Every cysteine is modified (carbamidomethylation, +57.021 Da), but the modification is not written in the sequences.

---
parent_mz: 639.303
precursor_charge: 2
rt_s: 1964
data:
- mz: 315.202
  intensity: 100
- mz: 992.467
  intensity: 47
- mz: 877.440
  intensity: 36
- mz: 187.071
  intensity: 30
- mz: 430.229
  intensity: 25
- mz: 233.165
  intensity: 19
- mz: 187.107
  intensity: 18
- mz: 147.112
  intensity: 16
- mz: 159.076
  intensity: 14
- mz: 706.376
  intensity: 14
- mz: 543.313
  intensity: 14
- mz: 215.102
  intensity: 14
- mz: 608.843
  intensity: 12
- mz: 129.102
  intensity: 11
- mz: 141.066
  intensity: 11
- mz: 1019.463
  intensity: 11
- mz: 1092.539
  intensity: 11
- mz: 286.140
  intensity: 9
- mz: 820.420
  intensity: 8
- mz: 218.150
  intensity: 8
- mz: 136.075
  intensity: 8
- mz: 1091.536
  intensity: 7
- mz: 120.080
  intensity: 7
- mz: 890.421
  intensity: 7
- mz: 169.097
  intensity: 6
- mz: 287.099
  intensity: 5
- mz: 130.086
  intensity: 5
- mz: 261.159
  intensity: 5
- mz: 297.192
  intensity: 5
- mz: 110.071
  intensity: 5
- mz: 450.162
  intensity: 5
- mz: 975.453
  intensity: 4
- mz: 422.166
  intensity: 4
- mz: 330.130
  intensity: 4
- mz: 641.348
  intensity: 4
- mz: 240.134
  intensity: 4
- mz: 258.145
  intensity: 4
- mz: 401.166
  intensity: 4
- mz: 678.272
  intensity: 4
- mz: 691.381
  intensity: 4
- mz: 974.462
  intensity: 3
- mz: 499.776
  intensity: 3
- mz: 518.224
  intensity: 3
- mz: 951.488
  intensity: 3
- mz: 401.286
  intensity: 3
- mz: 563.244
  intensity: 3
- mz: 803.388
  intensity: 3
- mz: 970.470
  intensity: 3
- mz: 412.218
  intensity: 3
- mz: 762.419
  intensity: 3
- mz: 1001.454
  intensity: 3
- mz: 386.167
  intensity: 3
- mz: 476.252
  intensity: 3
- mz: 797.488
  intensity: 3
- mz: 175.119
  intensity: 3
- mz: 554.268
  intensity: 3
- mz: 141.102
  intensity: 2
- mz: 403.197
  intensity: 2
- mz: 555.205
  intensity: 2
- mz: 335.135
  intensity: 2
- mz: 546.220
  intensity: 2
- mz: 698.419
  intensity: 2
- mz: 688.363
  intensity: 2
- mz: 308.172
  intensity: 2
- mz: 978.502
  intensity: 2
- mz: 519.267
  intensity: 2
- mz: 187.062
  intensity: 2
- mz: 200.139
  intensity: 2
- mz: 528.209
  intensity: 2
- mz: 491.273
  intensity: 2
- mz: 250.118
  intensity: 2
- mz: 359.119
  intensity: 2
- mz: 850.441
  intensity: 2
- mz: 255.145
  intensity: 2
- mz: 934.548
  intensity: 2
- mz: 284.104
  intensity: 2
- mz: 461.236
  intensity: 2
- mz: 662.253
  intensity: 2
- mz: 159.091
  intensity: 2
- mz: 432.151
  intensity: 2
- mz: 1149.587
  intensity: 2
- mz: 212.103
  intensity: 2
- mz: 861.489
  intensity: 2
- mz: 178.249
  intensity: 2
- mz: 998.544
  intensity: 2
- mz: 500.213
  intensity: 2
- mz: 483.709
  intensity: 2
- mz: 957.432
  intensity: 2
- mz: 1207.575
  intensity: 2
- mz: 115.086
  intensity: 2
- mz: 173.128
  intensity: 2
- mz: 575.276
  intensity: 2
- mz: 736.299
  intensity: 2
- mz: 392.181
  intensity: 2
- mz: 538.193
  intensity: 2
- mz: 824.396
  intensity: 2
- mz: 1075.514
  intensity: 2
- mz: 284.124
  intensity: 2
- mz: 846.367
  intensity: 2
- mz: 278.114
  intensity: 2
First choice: ADVDGNYLDPAK
Estimated confidence: 0.99
Modifications: none | Calculated monoisotopic mass: 1276.5935 Da | Bond coverage: 10 of 11 | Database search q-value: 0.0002 | Measured neutral mass: 1276.591 Da
Interpreted peaks:
- y(1)-18, 129.102
- y(1)-17, 130.086
- Imm-Y, 136.075
- int PA-28, 141.102
- y(1), 147.112
- a(2), 159.076
- int PA, 169.097
- b(2), 187.071
- int DV-28, 187.107
- y(2)-18, 200.139
- int DV, 215.102
- y(2), 218.150
- int NY-28, 250.118
- a(3), 258.145
- int NY, 278.114
- int DPA, 284.124
- b(3), 286.140
- int DGN, 287.099
- y(3)-18, 297.192
- y(3), 315.202
- int DVD, 330.130
- int GNY, 335.135
- int VDGN, 386.167
- int YLD, 392.181
- b(4), 401.166
- y(4)-18, 412.218
- y(4), 430.229
- int DGNY, 450.162
- y(5), 543.313
- b(6)-17, 555.205
- y(6)-18, 688.363
- y(6), 706.376
- y(7)-17, 803.388
- y(7), 820.420
- y(8), 877.440
- y(9)-18, 974.462
- y(9), 992.467
- y(10), 1091.536

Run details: In terms of species, the sample is from Prevotella intermedia ATCC 25611 = DSM 20706. Conditions of this sample: strain: ATCC 25611. Enzyme used for proteolysis: trypsin. Source instrument: Orbitrap Fusion Lumos.